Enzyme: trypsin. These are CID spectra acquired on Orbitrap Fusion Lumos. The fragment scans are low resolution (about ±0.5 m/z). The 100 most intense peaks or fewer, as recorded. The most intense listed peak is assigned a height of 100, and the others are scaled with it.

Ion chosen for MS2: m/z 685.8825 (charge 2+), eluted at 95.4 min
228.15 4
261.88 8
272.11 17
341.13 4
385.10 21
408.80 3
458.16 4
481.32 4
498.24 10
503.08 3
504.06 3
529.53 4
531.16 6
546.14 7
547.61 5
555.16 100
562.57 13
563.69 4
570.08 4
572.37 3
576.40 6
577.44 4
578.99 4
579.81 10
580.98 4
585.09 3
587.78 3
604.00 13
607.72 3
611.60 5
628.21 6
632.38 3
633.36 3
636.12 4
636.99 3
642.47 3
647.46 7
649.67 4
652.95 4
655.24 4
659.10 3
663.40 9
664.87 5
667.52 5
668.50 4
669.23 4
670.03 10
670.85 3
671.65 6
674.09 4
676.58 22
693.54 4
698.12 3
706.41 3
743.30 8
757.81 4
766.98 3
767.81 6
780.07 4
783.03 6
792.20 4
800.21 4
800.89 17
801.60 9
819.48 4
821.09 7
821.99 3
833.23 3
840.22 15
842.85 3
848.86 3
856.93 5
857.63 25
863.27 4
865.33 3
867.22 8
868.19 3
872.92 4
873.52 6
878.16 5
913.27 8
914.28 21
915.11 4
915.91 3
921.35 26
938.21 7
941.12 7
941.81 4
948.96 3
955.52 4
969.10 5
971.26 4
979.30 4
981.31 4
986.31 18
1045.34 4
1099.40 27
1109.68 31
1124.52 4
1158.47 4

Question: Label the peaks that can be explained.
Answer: 555.16 y10^2, 1109.68 y10, 1099.40 b10, 676.58 precursor-18^2, 385.10 y3, 986.31 b9, 272.11 y2, 840.22 y7, 670.03 b7-17, 498.24 y4, 261.88 b2, 531.16 b5, 570.08 b6-18, 669.23 b7-18, 341.13 b3-18, 670.85 b7-17 isotope, 503.08 a5

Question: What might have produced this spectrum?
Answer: FNPATGVWLIPR
Estimated confidence: 99%

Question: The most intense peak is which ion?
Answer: The signal at m/z 555.16 is annotated y10^2: the last 10 residues (PATGVWLIPR), charge 2+.

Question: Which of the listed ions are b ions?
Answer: b2, b5, b9 and b10.

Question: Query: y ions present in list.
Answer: y2, y3, y4, y7 and y10.